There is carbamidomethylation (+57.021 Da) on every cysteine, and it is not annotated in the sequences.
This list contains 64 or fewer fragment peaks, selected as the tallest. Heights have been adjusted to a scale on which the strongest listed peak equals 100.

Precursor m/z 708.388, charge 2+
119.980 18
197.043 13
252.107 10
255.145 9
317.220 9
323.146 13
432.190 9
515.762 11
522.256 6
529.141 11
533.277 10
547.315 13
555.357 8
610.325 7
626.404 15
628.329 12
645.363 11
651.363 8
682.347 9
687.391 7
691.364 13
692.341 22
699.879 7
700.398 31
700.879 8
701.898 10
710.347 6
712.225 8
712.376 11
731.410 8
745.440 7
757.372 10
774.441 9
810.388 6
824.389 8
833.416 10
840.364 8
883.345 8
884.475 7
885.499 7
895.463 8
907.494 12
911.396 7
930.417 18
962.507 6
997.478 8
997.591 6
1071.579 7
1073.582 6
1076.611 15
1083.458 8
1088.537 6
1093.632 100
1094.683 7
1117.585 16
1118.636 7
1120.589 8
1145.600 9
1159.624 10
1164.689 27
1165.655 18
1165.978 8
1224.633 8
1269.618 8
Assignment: NHAPLQEAAVIPR (99%)
Modified residues: none
Theoretical neutral mass: 1414.7681 Da
Explained intensity: 32%
Cleavages seen: 6 of 12
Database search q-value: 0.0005
Source protein: Junction plakoglobin (Jup, Q02257)
Residues: 514-526
Neutral mass: 1414.761 Da
Termini: one end was not made by the enzyme
Residues the ladder does not order: P4-L5, Q6-E7, A9-R13
Peak labels: 1093.632 [y10], 1164.689 [y11], 1076.611 [y10-NH3], 626.404 [y6], 547.315 [y10++], 323.146 [b3], 252.107 [b2], 533.277 [b5], 255.145 [y2-NH3], 651.363 [y12++], 1224.633 [b12-NH3], 555.357 [y5], 699.879 [p-NH3++]

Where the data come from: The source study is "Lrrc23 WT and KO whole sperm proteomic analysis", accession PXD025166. The sample material stems from Mus musculus. Experimental condition: material: sperm; genotype: Lrrc23 knockout; extract: urea lysate, trypsin digest. The protein sample was treated with trypsin for digestion. Tandem mass spectra were obtained on timsTOF Pro.